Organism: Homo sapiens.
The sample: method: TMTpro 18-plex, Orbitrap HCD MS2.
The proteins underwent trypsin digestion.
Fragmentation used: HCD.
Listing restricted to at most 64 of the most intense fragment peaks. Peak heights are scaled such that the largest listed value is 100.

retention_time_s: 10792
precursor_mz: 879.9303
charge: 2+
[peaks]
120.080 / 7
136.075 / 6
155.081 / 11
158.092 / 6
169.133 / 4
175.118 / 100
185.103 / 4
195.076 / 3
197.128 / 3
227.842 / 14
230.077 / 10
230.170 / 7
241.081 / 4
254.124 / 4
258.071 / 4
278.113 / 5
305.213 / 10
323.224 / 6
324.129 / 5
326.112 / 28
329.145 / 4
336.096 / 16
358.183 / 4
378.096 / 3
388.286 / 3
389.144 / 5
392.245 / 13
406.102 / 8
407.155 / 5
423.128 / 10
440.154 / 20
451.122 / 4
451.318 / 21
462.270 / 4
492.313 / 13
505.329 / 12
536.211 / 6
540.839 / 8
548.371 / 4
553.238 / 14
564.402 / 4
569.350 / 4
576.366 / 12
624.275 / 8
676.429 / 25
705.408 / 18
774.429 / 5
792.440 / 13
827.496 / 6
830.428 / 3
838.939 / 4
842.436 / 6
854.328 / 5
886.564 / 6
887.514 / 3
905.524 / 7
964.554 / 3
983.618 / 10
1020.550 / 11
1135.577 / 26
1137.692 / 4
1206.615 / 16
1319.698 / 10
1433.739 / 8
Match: (+304.21)-SLAESIDDALNC(+47.98)R (0.90)
Precursor mass error: +1.9 ppm
Share of listed intensity explained: 58%
Protein match: IQ motif and SEC7 domain-containing protein 1 (IQSEC1, Q6DN90)
Order not fixed by the main ion series: none
Fragment matches: y1-NH3 at 158.092; y1 at 175.118; whole tag at 305.213; y2 at 326.112; b1 at 392.245; y3-NH3 at 423.128; y3 at 440.154; b2 at 505.329; y4-NH3 at 536.211; a3 at 548.371; y4 at 553.238; b3 at 576.366; y5 at 624.275; b4 at 705.408; b5-H2O at 774.429; b5 at 792.440; y7 at 854.328; b6-H2O at 887.514; b6 at 905.524; b7 at 1020.550; b8 at 1135.577; b9 at 1206.615; b10 at 1319.698; b11 at 1433.739